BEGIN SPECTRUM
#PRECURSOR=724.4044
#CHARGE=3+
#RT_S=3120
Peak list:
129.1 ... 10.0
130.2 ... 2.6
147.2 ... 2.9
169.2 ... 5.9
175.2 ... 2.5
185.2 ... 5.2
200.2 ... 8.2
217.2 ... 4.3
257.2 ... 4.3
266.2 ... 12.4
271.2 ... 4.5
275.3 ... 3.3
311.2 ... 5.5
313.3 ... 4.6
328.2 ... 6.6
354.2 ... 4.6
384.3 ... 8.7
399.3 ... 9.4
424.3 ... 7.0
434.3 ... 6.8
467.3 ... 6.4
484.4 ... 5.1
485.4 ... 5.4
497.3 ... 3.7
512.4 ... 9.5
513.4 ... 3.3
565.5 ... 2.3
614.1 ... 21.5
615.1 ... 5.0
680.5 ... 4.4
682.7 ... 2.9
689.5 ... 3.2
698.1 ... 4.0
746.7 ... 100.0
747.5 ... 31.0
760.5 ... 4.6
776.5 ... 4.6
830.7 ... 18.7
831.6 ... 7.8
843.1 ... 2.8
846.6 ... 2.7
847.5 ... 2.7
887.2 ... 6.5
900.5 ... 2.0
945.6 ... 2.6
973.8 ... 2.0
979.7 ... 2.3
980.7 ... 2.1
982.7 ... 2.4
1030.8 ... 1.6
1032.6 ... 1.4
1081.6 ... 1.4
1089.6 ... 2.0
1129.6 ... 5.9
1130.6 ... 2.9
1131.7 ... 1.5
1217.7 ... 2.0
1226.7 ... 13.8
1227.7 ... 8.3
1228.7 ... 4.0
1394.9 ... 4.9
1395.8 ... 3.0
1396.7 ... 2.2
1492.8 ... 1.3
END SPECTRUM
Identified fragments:
m/z 147.2: y1+ +K
m/z 275.3: y2+ +K
m/z 760.5: y6+
m/z 1032.6: y9+ +GSQ
m/z 1129.6: y10+ +P
m/z 565.5: y10++
m/z 1226.7: y11+ +P
m/z 614.1: y11++
m/z 1394.9: y13+ +PA
m/z 746.7: y14++ +P
m/z 830.7: y16++ +PA
m/z 887.2: y17++ +L
m/z 129.1: b2+ +AG
m/z 200.2: b3+ +A
m/z 328.2: b4+ +Q
m/z 399.3: b5+ +A
m/z 512.4: b6+ +L
m/z 680.5: b8+ +PA
m/z 945.6: b11+ +PPA
m/z 311.2: b4-NH3+
m/z 484.4: a6+
m/z 513.4: b6+ M+1
m/z 1130.6: y10+ M+1
m/z 1227.7: y11+ M+1
m/z 1395.8: y13+ M+1
Match: AGAQALPAPPAPPGSQPFLQKK
How sure: 0.98
Elemental formula: C100H159N27O27 | Mass error: +0.7 ppm | Matched intensity: 59% | Bond coverage: 13 of 21 | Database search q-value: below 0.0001 | Protein: WAS/WASL-interacting protein family member 3 (WIPF3, A6NGB9) | Protein positions: 340-361 | Organism: Homo sapiens | Residues whose order the peaks leave open: A1-G2, P7-A8, P10-A11, G14-Q16, P17-Q20

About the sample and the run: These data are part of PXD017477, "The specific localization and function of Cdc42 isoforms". Organism of origin: Homo sapiens. Sample details: strain: HEK; material: cell lysate; extract: GFP-Trap immunoprecipitation, on-bead trypsin/LysC digest; time: 2 days after transfection. Peptides were generated by digestion with trypsin. Instrument used: Orbitrap Fusion. Fragmentation used: HCD. The fragment scans are low resolution (about ±0.5 m/z).